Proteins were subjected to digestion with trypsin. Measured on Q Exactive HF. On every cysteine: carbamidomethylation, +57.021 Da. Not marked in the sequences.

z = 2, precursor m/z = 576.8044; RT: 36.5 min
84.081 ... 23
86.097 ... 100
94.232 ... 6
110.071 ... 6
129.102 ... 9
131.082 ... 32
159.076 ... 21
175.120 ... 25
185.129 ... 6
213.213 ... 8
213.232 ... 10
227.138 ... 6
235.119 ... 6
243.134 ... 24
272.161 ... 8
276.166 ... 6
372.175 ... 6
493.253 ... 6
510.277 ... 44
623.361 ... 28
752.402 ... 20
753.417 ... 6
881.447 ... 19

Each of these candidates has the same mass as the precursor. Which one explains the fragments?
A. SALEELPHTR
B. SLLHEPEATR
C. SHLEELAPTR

A, i.e. SALEELPHTR.

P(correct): 99%
Assigned peaks: immonium L/I at 86.097, immonium H at 110.071, a2 at 131.082, b2 at 159.076, y1 at 175.120, internal AL at 185.129, internal PH at 235.119, internal LE at 243.134, b3 at 272.161, y2 at 276.166, internal LEE at 372.175, y4-NH3 at 493.253, y4 at 510.277, y5 at 623.361, y6 at 752.402, y7 at 881.447